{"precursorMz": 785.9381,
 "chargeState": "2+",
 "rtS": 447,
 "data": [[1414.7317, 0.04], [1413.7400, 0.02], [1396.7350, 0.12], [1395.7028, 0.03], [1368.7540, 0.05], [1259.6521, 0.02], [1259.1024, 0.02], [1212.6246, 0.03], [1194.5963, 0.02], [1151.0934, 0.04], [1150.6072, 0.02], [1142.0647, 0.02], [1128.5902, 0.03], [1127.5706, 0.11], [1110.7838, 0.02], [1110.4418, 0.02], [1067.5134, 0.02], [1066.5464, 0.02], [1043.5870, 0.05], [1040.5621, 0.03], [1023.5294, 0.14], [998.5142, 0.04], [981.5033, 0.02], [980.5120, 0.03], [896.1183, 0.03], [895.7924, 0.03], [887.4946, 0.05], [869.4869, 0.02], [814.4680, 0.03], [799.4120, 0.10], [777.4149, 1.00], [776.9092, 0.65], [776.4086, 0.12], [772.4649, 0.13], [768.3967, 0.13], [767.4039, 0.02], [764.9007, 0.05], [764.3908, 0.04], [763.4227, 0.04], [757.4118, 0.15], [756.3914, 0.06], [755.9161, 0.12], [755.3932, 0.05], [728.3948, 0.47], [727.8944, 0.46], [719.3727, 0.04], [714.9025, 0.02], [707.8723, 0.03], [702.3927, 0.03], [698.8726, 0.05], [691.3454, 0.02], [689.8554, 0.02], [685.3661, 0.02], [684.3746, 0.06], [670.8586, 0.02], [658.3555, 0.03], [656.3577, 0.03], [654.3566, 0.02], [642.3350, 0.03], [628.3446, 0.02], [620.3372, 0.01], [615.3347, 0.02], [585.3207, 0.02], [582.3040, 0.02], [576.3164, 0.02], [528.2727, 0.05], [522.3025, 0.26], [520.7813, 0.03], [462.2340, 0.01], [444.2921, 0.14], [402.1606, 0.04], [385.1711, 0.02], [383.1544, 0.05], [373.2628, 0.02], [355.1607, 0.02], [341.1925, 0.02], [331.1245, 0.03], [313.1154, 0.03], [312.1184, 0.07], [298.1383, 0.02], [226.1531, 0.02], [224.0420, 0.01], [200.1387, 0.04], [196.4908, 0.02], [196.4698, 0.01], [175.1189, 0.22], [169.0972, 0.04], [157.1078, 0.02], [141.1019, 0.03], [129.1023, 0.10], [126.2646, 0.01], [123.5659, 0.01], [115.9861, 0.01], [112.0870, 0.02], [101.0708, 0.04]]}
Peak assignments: 175.1189 is y(1), 444.2921 is y(4), 772.4649 is y(7), 887.4946 is y(8), 1043.5870 is y(9), 522.3025 is y(9)^2, 615.3347 is y(11)^2, 714.9025 is y(13)^2, 528.2727 is b(6), 684.3746 is b(7), 799.4120 is b(8), 1127.5706 is b(11), 642.3350 is b(13)^2, 1396.7350 is b(14), 698.8726 is b(14)^2, 157.1078 is y(1)-H2O, 869.4869 is y(8)-H2O, 1212.6246 is y(11)-NH3, 670.8586 is y(12)-NH3^2, 980.5120 is b(10)-H2O, 981.5033 is b(10)-NH3, 1368.7540 is a(14), 777.4149 is precursor-NH3^2, 112.0870 is R-NH3 immonium
Best hit: AAAKADRDAKEGVIR
Confidence: 0.99
Lower-ranked matches: n/a
Calculated monoisotopic mass: 1569.8587 Da
Mass error: +1.9 ppm
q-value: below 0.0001
From protein: Elongation factor Ts (tsf, B2UPX5)
Observed mass: 1569.862 Da

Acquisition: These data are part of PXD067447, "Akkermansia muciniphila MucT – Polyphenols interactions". The material is from Akkermansia muciniphila ATCC BAA-835. The sample: strain: MucT (ATCC BAA-835); material: cells; medium: basal medium; treatment: vehicle control; time: 12 h. Peptides were produced with trypsin as the protease. Which instrument and fragmentation? Orbitrap Exploris 480 and HCD.